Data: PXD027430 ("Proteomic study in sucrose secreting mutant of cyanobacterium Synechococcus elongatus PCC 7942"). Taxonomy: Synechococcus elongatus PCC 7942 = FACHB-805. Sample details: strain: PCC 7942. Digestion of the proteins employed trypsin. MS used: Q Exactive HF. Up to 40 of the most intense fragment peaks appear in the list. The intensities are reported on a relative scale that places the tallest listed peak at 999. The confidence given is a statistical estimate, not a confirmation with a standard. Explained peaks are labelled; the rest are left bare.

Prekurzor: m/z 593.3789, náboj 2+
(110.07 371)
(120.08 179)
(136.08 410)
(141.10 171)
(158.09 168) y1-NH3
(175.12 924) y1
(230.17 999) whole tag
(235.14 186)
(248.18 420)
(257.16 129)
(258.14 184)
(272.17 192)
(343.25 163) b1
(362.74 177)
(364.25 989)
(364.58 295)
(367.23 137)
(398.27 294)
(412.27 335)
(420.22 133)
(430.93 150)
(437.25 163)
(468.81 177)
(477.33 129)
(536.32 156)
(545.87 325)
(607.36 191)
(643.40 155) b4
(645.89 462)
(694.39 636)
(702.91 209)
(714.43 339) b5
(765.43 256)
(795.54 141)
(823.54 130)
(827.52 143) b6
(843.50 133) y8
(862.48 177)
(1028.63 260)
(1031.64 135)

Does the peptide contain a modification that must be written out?
Yes. Present: a TMT 6/10/11-plex tag on the N-terminus.

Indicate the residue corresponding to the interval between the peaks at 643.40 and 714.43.
A difference of 71.03 is observed; it matches alanine (A), residue mass 71.04.

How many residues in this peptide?
9 residues in total.

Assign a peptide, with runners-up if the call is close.
[TMT6plex]-LTAQAIIAR [99%]

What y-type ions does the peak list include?
y1 and y8.

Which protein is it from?
15-cis-phytoene desaturase (pds, P26294), residues 448 to 456 (shared; other genes: 1).

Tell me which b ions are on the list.
b1, b4, b5 and b6.